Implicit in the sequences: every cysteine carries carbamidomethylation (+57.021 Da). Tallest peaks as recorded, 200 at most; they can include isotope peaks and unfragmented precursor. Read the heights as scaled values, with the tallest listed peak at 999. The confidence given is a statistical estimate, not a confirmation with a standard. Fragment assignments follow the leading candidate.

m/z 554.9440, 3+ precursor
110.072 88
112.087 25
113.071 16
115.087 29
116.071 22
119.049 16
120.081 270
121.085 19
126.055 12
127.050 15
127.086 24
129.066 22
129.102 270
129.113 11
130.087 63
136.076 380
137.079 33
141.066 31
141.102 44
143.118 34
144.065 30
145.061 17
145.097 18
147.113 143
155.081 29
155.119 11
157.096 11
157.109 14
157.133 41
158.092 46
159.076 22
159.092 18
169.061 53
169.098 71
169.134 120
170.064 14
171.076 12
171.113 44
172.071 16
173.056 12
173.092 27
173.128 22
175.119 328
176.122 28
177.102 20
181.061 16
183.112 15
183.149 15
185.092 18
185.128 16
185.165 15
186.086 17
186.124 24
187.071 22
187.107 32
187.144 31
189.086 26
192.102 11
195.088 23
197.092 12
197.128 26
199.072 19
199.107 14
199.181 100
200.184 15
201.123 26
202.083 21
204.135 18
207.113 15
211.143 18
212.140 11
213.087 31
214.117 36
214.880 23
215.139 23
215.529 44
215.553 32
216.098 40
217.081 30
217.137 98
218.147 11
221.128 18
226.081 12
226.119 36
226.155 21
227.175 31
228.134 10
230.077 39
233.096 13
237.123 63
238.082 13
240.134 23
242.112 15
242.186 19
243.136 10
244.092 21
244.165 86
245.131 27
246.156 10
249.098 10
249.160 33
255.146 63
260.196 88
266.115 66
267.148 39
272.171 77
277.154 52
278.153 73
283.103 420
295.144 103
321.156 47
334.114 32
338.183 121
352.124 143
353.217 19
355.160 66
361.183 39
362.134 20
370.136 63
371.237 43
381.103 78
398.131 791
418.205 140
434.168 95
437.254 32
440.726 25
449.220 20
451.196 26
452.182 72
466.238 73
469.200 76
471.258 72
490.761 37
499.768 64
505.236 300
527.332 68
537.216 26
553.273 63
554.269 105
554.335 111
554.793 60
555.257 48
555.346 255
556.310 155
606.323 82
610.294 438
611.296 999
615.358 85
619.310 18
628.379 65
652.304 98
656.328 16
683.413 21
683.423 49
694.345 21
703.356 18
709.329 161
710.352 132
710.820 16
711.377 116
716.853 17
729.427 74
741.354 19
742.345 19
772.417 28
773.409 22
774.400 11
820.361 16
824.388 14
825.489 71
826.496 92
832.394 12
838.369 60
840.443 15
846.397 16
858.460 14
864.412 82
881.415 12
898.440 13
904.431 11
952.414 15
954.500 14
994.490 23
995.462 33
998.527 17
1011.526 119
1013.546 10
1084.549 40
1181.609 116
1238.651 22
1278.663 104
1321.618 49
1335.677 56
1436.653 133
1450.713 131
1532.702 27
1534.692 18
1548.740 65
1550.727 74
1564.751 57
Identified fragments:
175.119  y1 +R
361.183  y3 +GE
418.205  y4 +G
505.236  y5 +S
652.304  y6 +F
709.329  y7 +G
838.369  y8 +E
952.414  y9 +N
1321.618  y12 +RNV
1436.653  y13 +D
227.175  b2 +IL
954.500  b8
1011.526  b9 +G
157.109  y1-H2O
158.092  y1-NH3
820.361  y8-H2O
1532.702  y14-NH3
994.490  b9-NH3
199.181  a2
112.087  R-NH3 immonium
120.081  F immonium
129.113  R immonium
121.085  F immonium M+1
176.122  y1 M+1
200.184  a2 M+1
Rank 1: ILDRNVNEGFSGGER
Conf.: 0.99
Elemental formula: C69H111N23O25
Calculated mass: 1661.8121 Da
Species: Brachypodium distachyon
Order taken from the database: R4-V6, G13-E14

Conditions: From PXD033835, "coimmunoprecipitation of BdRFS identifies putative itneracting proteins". Sample source (organism): Brachypodium distachyon. Recorded for this sample: material: leaf; health: healthy; extract: co-immunoprecipitation eluate, in-gel trypsin digest. Proteins were proteolysed with trypsin. Analysis was carried out on Q Exactive HF. Charge deconvolution was applied to those fragments whose charge was readable.